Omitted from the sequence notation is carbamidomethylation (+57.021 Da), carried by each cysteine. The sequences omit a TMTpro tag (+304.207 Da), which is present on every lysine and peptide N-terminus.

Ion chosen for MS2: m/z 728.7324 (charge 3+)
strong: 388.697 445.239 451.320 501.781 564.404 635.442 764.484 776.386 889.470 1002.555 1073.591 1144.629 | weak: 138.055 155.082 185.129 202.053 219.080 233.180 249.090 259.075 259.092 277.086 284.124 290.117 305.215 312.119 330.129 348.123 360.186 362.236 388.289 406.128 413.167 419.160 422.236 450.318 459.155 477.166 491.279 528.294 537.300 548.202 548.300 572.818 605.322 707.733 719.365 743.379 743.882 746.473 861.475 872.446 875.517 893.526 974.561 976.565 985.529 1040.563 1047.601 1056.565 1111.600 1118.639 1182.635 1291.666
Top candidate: GEGGNGLLAAM(+15.99)EEAIK - confident, 99%
Modified residues: oxidation on M11 | Monoisotopic mass: 2183.1753 Da | Matched intensity: 81% | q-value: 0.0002 | Source protein: Ryanodine receptor 2 (Ryr2, E9Q401) | Protein positions: 2336-2351 | Species: Mus musculus | Order not shown by the fragments: none
Peak annotations:
- 185.129: int LA
- 219.080: int AM(+15.99)
- 249.090: int M(+15.99)E-CO
- 259.075: int M(+15.99)E-H2O
- 259.092: int EE
- 277.086: int M(+15.99)E
- 290.117: int AAM(+15.99)
- 305.215: whole tag
- 312.119: int EEA-H2O
- 330.129: int EEA
- 348.123: int AM(+15.99)E
- 362.236: b1
- 406.128: int M(+15.99)EE
- 419.160: int AAM(+15.99)E
- 451.320: y1
- 477.166: int AM(+15.99)EE
- 491.279: b2
- 548.300: b3
- 564.404: y2
- 605.322: b4
- 635.442: y3
- 719.365: b5
- 746.473: y4-H2O
- 764.484: y4
- 776.386: b6
- 861.475: a7
- 872.446: b7-NH3
- 875.517: y5-H2O
- 889.470: b7
- 893.526: y5
- 974.561: a8
- 976.565: y6-CH4SO
- 985.529: b8-NH3
- 1002.555: b8
- 1040.563: y6
- 1047.601: y7-CH4SO
- 1056.565: b9-NH3
- 1073.591: b9
- 1111.600: y7
- 1118.639: y8-CH4SO
- 1144.629: b10
- 1182.635: y8
- 1291.666: b11

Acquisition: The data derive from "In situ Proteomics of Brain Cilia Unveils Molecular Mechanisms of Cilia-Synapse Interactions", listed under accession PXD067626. Sample source (organism): Mus musculus. Sample details: extract: streptavidin-enriched biotinylated proteins; fraction: fraction 6. The protease used was trypsin. The peptide ions were fragmented by HCD.